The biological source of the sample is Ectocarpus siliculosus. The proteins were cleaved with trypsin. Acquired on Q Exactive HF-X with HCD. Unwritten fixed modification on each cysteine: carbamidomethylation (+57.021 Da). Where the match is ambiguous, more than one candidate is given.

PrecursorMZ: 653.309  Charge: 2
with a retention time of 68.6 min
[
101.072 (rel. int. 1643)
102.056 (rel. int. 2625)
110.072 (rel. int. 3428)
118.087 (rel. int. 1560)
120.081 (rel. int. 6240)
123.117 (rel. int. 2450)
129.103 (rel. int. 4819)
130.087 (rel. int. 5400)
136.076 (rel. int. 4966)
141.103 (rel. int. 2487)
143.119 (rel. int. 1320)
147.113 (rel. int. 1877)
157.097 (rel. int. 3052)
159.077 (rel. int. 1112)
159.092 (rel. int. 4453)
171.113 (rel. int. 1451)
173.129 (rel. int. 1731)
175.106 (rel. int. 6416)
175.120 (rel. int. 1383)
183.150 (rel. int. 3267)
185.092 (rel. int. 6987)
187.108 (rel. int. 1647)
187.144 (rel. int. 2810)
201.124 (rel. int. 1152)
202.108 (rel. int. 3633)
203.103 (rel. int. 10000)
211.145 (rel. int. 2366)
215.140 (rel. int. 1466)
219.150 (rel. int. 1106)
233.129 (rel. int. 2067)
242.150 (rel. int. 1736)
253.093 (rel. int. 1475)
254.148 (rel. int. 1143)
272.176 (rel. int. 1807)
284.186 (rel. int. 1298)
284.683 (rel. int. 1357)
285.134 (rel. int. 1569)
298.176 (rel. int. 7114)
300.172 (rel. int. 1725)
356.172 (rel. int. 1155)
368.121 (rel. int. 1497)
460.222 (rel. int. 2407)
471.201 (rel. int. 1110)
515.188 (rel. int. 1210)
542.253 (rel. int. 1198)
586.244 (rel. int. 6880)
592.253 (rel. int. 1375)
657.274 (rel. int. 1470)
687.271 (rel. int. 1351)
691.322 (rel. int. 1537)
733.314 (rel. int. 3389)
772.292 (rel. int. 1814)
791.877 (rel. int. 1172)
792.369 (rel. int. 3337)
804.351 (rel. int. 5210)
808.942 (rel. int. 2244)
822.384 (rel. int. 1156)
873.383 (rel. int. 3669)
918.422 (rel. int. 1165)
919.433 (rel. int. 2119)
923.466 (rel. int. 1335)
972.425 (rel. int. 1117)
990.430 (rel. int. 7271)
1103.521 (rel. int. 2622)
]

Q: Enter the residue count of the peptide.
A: Peptide length = 11 residues.

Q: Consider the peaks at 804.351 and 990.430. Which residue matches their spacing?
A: Gap 186.079: tryptophan (W), residue mass 186.079.

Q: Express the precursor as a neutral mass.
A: 1304.603 Da; that is (m/z − 1.00728) times 2.

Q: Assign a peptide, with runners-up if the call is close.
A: TTIWAFHDDTV
ID confidence: 0.99
Also possible: none close

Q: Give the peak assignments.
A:
immonium H: 110.072
y1: 118.087
immonium F: 120.081
immonium W: 159.092
a2: 175.106
b2-H2O: 185.092
internal-TI-CO: 187.144
y2-H2O: 201.124
b2: 203.103
internal-TI: 215.140
internal-HD: 253.093
internal-IW-CO: 272.176
internal-FH: 285.134
b3-H2O: 298.176
internal-IW: 300.172
internal-AFH: 356.172
internal-HDD: 368.121
internal-AFHD: 471.201
internal-FHDD: 515.188
internal-WAFH: 542.253
y5: 586.244
y6: 733.314
y7: 804.351
y8-H2O: 972.425
y8: 990.430
y9: 1103.521

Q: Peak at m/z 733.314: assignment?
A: You are looking at y6 at m/z 733.314, which corresponds to the last 6 residues (FHDDTV), charge 1+.

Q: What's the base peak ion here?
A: The ion at m/z 203.103 is b2, corresponding to the first 2 residues (TT), charge 1+.